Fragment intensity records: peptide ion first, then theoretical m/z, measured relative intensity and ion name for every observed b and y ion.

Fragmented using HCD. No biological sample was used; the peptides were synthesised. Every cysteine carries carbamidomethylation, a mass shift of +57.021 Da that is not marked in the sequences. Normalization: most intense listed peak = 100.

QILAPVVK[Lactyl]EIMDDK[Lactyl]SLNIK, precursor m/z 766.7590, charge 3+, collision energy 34
147.113	34	y1
242.150	39	b2
244.166	5	y4^2
260.197	27	y2
355.234	22	b3
374.240	48	y3
426.271	37	b4
461.292	6	b8^2
487.324	24	y4
523.324	6	b5
568.287	3	y9^2
574.356	41	y5
622.392	20	b6
689.350	37	y11^2
721.461	34	b7
774.472	32	y6
889.499	37	y7
921.577	11	b8
1004.526	86	y8
1050.619	21	b9
1135.566	100	y9
1248.650	34	y10
1377.693	26	y11
1577.809	9	y12

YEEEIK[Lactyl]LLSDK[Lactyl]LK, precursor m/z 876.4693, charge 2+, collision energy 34
147.113	44	y1
260.197	19	y2
293.113	85	b2
422.156	38	b3
460.313	40	y3
489.245	3	b7^2
551.198	40	b4
575.340	27	y4
662.372	84	y5
664.282	6	b5
775.456	78	y6
864.399	6	b6
888.540	87	y7
977.483	4	b7
1088.656	100	y8
1201.740	34	y9
1330.783	15	y10
1459.825	17	y11

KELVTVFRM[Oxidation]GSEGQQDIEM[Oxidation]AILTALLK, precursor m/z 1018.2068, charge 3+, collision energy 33
147.113	32	y1
187.144	28	y3^2
258.145	15	b2
286.176	8	b5^2
371.229	9	b3
470.297	14	b4
697.361	12	b12^2
830.453	10	y15^2
973.583	37	b8
1393.714	100	b12
1578.794	10	b14

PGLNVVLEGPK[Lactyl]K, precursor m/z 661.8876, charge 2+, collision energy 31
147.113	82	y1
155.081	100	b2
268.166	30	b3
347.229	8	y2
372.219	2	y6^2
382.208	78	b4
444.282	38	y3
481.277	38	b5
501.303	91	y4
580.345	20	b6
630.346	49	y5
693.429	2	b7
743.430	82	y6
822.472	3	b8
842.498	62	y7
879.493	1	b9
941.567	25	y8
1055.609	42	y9
1168.694	4	y10
1176.662	1	b11
1225.715	13	y11

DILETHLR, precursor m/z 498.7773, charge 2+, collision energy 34
175.119	33	y1
229.118	41	b2
263.658	5	y4^2
288.203	10	y2
328.180	3	y5^2
342.202	6	b3
384.722	13	y6^2
425.262	15	y3
441.264	2	y7^2
526.310	51	y4
655.352	76	y5
768.436	100	y6

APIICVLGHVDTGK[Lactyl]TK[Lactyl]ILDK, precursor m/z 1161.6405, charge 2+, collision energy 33
147.113	41	y1
169.097	70	b2
262.140	45	y2
282.181	100	b3
375.224	48	y3
395.265	41	b4
488.308	26	y4
688.424	41	y5
789.472	34	y6
1147.657	31	y9
1262.684	45	y10
1333.693	25	b13
1361.752	39	y11
1498.811	30	y12
1555.833	81	y13
1668.917	39	y14

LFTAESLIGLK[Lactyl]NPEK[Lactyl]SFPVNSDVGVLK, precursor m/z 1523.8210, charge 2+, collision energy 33
260.197	13	y2
261.160	10	b2
416.287	31	y4
515.355	24	y5
649.319	14	b6
717.414	17	y7
762.403	20	b7
831.457	18	y8
875.487	9	b8
932.509	10	b9
1027.578	100	y10
1045.593	13	b10
1174.647	18	y11
1261.679	29	y12
1461.795	13	y13
1687.890	31	y15
1801.933	13	y16

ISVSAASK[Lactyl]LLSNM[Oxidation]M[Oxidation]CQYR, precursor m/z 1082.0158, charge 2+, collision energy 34
175.119	100	y1
201.123	33	b2
338.182	12	y2
1390.725	18	b13

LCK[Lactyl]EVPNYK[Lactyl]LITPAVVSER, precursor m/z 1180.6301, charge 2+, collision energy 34
175.119	17	y1
304.162	2	y2
391.194	9	y3
490.262	10	y4
589.330	3	y5
660.367	5	y6
757.420	41	y7
829.959	1	y14^2
858.468	34	y8
971.552	23	y9
1084.636	24	y10
1284.752	16	y11
1447.816	7	y12
1561.858	5	y13
1658.911	100	y14
1700.893	1	b13
1757.980	7	y15
1887.022	2	y16

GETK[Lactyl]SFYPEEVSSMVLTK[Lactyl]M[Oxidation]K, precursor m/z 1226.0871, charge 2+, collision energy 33
147.113	5	y1
187.071	26	b2
288.119	15	b3
294.148	28	y2
488.235	20	b4
494.264	30	y3
575.267	9	b5
595.312	48	y4
708.396	59	y5
722.336	13	b6
807.464	27	y6
865.423	8	y14^2
885.399	11	b7
938.505	8	y7
1025.537	11	y8
1112.569	35	y9
1211.637	18	y10
1340.680	11	y11
1566.775	100	y13
1729.839	18	y14